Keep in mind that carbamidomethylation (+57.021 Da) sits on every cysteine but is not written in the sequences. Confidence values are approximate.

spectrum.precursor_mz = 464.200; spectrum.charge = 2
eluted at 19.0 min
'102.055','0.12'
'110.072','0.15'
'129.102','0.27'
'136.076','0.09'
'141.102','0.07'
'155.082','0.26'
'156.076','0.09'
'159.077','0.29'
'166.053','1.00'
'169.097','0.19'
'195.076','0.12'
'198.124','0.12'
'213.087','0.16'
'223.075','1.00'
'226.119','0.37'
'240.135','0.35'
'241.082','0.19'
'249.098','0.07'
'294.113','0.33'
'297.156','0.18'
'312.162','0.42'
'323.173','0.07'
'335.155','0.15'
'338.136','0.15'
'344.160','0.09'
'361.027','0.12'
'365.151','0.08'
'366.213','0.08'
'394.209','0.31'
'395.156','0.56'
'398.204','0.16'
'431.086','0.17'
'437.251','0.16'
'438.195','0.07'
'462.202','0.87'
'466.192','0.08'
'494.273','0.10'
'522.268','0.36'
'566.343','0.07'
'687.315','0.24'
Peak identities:
- 166.053: y_1+ +M[+15.9949]
- 223.075: y_2+ +G
- 294.113: y_3+ +A
- 365.151: y_4+ +A
- 462.202: y_5+ +P
- 687.315: y_8+ +PGA
- 241.082: b_2+ +[-17.0265]-QE
- 338.136: b_3+ +P
- 395.156: b_4+ +G
- 466.192: b_5+ +A
- 159.077: y_2-CH4SO+
- 398.204: y_5-CH4SO+
- 213.087: a_2+
- 141.102: int. AP-CO
- 155.082: int. PG
- 169.097: int. AP
- 226.119: int. PGA
- 240.135: int. APA
- 297.156: int. GAPA
- 323.173: int. PGAP
- 394.209: int. PGAPA
- 102.055: immonium E
Plausible peptides:
#1 [-17.0265]-QEPGAPAAGM[+15.9949]: almost certain, 99%
Modified residues: cyclisation to pyroglutamate on the N-terminus and oxidation on M10; Molecular formula: C38H58N10O15S; Calculated mass: 926.3804 Da; Backbone bonds with an ion: 8 of 9; Protein match: Carboxypeptidase E (CPE, P16870); Residues the ladder does not order: Q1-E2

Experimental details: The sample originates from Homo sapiens. The sample: genotype: wild type. The peptides were measured without protease digestion. Spectra from Orbitrap Exploris 480.